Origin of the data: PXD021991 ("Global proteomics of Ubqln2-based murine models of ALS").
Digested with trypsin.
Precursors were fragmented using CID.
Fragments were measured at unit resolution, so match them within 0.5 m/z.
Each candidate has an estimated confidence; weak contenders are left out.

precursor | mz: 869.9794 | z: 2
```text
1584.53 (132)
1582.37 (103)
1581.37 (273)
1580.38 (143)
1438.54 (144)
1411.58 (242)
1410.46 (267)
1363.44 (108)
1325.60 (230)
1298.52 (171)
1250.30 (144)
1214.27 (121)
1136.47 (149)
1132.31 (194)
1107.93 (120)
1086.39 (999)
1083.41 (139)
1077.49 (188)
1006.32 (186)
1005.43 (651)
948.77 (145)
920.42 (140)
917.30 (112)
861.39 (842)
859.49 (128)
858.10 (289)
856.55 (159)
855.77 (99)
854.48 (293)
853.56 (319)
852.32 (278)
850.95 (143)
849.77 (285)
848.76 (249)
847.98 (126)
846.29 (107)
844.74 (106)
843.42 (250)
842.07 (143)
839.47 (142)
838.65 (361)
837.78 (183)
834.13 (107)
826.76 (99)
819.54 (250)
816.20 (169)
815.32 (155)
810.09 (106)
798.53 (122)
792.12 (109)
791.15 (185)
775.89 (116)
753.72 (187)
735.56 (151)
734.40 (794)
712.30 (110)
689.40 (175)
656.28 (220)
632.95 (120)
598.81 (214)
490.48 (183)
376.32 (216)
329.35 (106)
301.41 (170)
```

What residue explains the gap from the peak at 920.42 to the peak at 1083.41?
Between the peaks lies a gap of 162.99, matching tyrosine (Y), for which the residue mass is 163.06.

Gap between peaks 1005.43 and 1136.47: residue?
The peaks are 131.04 apart, matching methionine (M) with residue mass 131.04.

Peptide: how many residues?
11 residues.

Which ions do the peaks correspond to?
861.39 precursor-H2O 2+ | 734.40 y(4) | 1005.43 b(7) | 819.54 b(5) | 1325.60 y(9) | 656.28 b(4) | 376.32 y(1) | 1006.32 b(7) M+1 | 490.48 y(2) | 301.41 b(1) | 735.56 y(4) M+1 | 1136.47 b(8) | 1438.54 y(10) | 920.42 y(6) | 1083.41 y(7)

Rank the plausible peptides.
[TMT6plex]-AINQYADMLNK[TMT6plex]
Estimated confidence: high, 99%
Next best: none close

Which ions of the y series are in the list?
y1, y2, y4, y6, y7, y9 and y10.

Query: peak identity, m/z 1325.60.
Peak at m/z 1325.60, assigned y(9): the last 9 residues (NQYADMLNK), charge 1+.

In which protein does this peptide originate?
Dedicator of cytokinesis protein 1 (DOCK1, Q14185, Homo sapiens), residues 999 to 1009; number of other genes with the same peptide: 1.

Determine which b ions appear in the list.
b1, b4, b5, b7 and b8.